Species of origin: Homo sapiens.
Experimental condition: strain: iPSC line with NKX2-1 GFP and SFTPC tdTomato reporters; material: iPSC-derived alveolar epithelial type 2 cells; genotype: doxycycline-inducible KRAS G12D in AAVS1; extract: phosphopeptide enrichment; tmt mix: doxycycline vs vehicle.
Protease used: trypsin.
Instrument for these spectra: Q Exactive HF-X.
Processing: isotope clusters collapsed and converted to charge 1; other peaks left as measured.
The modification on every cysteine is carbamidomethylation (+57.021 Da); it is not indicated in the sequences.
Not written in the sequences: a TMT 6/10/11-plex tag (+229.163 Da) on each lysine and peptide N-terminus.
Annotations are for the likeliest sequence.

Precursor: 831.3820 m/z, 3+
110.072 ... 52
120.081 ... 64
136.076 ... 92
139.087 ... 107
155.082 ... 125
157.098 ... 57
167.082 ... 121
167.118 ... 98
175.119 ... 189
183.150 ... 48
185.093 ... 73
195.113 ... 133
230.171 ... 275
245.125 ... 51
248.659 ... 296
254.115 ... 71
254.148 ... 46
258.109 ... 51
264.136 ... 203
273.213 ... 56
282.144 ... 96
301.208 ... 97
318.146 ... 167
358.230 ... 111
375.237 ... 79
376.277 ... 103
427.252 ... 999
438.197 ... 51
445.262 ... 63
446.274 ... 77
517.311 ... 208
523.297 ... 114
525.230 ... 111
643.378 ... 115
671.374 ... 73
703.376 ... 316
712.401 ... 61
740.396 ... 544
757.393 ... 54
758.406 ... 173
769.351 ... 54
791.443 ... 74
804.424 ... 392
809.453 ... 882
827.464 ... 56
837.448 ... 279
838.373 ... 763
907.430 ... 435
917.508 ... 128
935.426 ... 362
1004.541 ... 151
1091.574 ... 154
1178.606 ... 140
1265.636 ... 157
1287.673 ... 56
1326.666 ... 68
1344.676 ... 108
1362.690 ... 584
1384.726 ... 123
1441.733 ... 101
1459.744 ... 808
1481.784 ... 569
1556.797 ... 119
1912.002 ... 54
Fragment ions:
* 175.119 = y1 +R
* 375.237 = y3 +IS
* 446.274 = y4 +A
* 517.311 = y5 +A
* 703.376 = y7 +GE
* 804.424 = y8 +T
* 917.508 = y9 +L
* 1004.541 = y10 +S
* 1091.574 = y11 +S
* 1178.606 = y12 +S
* 1265.636 = y13 +S
* 1362.690 = y14 +P
* 1459.744 = y15 +P
* 1556.797 = y16 +P
* 301.208 = b1 +A
* 358.230 = b2 +G
* 525.230 = b3 +S(ph)
* 769.351 = b5 +PF
* 245.125 = y2-NH3
* 1344.676 = y14-H2O
* 1441.733 = y15-H2O
* 427.252 = b3-H3PO4
* 671.374 = b5-H3PO4
* 838.373 = b6-H3PO4
* 935.426 = b7-H3PO4
* 273.213 = a1
* 157.098 = int PS-CO
* 167.082 = int PS-H2O
* 167.118 = int PP-CO
* 185.093 = int PS
* 195.113 = int PP
* 258.109 = int GEA
* 264.136 = int PPS-H2O
* 282.144 = int PPS
* 120.081 = F immonium
* 230.171 = tag ion
Candidate peptides:
* AGS(ph)PFS(ph)PPPSSSSLTGEAAISR (0.99)
Mass error: +0.2 ppm | Intensity explained: 61% | Protein match: PDZ and LIM domain protein 2 (PDLIM2, Q96JY6) | Residues: 132-153 | Residues whose order the peaks leave open: P4-F5, G16-E17, I20-S21